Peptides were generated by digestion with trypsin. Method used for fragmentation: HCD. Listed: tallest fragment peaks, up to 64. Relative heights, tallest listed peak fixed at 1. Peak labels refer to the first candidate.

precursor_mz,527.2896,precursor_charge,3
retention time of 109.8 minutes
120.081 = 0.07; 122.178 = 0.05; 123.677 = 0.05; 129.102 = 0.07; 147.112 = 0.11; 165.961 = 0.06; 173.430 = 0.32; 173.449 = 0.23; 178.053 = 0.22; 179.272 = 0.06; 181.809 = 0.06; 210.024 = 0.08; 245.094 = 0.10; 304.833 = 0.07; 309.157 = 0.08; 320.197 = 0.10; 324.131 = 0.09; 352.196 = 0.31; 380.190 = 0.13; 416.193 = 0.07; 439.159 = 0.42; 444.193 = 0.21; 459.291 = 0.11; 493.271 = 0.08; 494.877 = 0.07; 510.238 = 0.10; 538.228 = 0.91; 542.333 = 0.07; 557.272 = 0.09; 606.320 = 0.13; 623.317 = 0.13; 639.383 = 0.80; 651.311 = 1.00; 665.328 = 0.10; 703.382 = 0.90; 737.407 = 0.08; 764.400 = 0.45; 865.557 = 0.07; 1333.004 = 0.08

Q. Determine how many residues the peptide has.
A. It has 14 residues.

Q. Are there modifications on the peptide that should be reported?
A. Yes. Modification entry: oxidation on M10.

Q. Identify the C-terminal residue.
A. Lysine, written K.

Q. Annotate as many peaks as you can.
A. y1-H2O+ 129.102, y1+ 147.112, int PM[Oxidation] 245.094, y6-CH4SO++ 320.197, b3+ 324.131, y6++ 352.196, b4+ 439.159, int PM[Oxidation]QA 444.193, y4+ 459.291, b5+ 538.228, y5-CH4SO+ 542.333, a6+ 623.317, y6-CH4SO+ 639.383, b6+ 651.311, y6+ 703.382, b7+ 764.400, y8-CH4SO+ 865.557

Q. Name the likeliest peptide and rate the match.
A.
* DAHDVLLLPM[Oxidation]QALK | 0.99

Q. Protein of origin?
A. Tudor domain-containing protein 6 (Tdrd6, P61407), residues 1088 to 1101.